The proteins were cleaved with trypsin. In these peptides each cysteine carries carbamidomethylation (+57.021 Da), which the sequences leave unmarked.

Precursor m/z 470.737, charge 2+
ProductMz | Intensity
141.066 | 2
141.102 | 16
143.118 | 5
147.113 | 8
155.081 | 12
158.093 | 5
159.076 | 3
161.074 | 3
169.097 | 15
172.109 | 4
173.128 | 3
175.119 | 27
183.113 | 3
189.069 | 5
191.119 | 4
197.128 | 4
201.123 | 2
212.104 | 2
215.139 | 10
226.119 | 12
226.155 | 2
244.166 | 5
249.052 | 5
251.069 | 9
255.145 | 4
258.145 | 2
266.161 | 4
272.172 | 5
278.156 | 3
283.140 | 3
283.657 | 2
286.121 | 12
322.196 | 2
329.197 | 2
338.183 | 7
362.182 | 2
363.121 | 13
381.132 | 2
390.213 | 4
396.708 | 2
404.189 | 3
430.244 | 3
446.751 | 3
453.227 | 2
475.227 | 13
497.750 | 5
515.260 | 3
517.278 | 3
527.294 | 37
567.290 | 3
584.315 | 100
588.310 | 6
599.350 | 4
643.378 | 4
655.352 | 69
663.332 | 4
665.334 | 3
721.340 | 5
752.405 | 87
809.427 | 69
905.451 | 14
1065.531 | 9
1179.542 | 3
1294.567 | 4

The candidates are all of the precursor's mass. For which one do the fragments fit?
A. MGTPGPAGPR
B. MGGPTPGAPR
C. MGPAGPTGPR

Answer: C

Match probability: 99%
Marked peaks:
m/z 141.066: internal TG-H2O
m/z 141.102: internal PA-CO
m/z 155.081: internal GP
m/z 158.093: y1-NH3
m/z 159.076: internal TG
m/z 161.074: a2
m/z 169.097: internal PA
m/z 175.119: y1
m/z 189.069: b2
m/z 226.119: internal GPA
m/z 255.145: y2-NH3
m/z 272.172: y2
m/z 283.140: internal GPAG
m/z 283.657: y6-H2O^2
m/z 286.121: b3
m/z 329.197: y3
m/z 430.244: y4
m/z 527.294: y5
m/z 567.290: y6-NH3
m/z 584.315: y6
m/z 655.352: y7
m/z 752.405: y8
m/z 809.427: y9